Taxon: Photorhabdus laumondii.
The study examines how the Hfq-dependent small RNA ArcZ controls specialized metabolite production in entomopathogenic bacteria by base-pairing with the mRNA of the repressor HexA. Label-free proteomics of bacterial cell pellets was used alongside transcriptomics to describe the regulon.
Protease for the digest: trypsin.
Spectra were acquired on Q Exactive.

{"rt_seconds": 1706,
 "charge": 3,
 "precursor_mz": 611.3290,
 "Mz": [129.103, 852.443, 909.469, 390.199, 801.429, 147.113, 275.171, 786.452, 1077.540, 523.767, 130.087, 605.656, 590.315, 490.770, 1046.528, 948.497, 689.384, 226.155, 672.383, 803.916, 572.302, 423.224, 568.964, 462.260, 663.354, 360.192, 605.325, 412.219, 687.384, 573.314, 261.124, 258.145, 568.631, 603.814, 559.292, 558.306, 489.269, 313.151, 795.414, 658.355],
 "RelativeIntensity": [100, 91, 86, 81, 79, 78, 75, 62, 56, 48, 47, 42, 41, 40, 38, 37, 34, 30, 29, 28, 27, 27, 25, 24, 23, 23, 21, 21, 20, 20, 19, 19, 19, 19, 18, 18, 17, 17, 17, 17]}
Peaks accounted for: 147.113 y1 +K, 275.171 y3 +GA, 390.199 y4 +N[Deamidated], 489.269 y5 +V, 590.315 y6 +T, 689.384 y7 +V, 852.443 y8 +Y, 909.469 y9 +G, 1046.528 y10 +H, 523.767 y10++, 803.916 y15++, 568.631 y16+++ +P, 226.155 b2 +KP, 687.384 b6, 786.452 b7 +V, 462.260 b8++ +H, 490.770 b9++ +G, 572.302 b10++ +Y, 129.103 y1-H2O, 130.087 y1-NH3, 258.145 y3-NH3, 663.354 b12-H2O++, 605.325 parent-H2O+++, 605.656 parent-NH3+++, 313.151 internal PTN, 412.219 internal PTNV, 559.292 internal PTNVF, 658.355 internal PTNVFV, 568.964 y16+++ isotope
Peptide candidates:
1) KPTNVFVHGYVTVN[Deamidated]GAK: 99%
Mods: deamidation on N14 | Molecular formula: C84H130N22O24 | Monoisotopic mass: 1830.9628 Da | Mass error: +1.3 ppm | Bonds covered: 12 of 16 | From protein: Methionine--tRNA ligase (metG, Q7N6J6) | Position in protein: 316-332 | Species: Photorhabdus laumondii | Observed mass: 1830.965 Da | Residues whose order the peaks leave open: T3-F6, G15-A16